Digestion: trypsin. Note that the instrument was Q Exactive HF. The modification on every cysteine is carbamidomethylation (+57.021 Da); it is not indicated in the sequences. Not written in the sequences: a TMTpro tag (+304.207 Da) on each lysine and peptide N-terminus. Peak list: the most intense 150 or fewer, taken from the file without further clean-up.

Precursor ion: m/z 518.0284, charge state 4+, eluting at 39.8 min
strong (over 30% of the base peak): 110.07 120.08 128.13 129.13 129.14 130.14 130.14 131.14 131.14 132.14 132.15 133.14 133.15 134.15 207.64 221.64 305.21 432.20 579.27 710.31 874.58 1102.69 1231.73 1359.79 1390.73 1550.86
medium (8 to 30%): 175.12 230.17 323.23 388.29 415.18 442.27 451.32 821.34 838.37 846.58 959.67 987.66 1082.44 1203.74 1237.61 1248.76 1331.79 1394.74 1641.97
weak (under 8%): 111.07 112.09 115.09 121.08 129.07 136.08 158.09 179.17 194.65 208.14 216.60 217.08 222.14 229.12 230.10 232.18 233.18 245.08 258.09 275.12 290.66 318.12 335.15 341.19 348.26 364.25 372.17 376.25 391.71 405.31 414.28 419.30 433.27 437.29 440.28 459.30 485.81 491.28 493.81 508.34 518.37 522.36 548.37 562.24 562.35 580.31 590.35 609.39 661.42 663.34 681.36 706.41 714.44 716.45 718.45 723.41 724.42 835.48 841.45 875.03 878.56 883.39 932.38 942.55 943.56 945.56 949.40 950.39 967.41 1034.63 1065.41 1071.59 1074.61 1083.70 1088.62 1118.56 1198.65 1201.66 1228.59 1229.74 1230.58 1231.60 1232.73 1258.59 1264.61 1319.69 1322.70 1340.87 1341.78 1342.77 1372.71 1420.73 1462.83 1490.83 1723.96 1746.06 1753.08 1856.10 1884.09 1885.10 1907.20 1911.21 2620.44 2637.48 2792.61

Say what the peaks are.
110.07  immonium H
111.07  immonium H iso1
112.09  immonium R-NH3
120.08  immonium F
121.08  immonium F iso1
128.13  reporter
129.13  reporter
129.14  reporter
130.14  reporter
130.14  reporter
131.14  reporter
131.14  reporter
132.14  reporter
132.15  reporter
133.14  reporter
133.15  reporter
134.15  reporter
158.09  y1-NH3
175.12  y1
216.60  y3^2
217.08  internal DE-CO
221.64  b1^2
222.14  b1^2 iso1
229.12  internal ID
230.10  internal PC-CO
245.08  internal DE
258.09  internal PC
305.21  cleaved tag
318.12  y2-NH3
335.15  y2
414.28  a1
415.18  y3-NH3
432.20  y3
442.27  b1
562.24  y4-NH3
579.27  y4
661.42  internal KID
710.31  y5
821.34  y6-NH3
838.37  y6
846.58  a2
874.58  b2
949.40  y7-H2O
950.39  y7-NH3
959.67  a3
967.41  y7
987.66  b3
1065.41  y8-NH3
1082.44  y8
1102.69  b4
1203.74  a5
1231.73  b5
1232.73  b5 iso1
1331.79  a6
1341.78  b6-H2O
1359.79  b6
1462.83  a7
1490.83  b7

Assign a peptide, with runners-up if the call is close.
HKIDEQMFPCR [0.99]

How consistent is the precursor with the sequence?
The error is +0.1 ppm, given a calculated m/z of 518.0284.

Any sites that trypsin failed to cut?
After K2; 1 in total.

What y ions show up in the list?
y1, y2, y3, y4, y5, y6, y7 and y8.

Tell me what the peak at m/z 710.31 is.
The peak at m/z 710.31 is y5: the last 5 residues (MFPCR), charge 1+.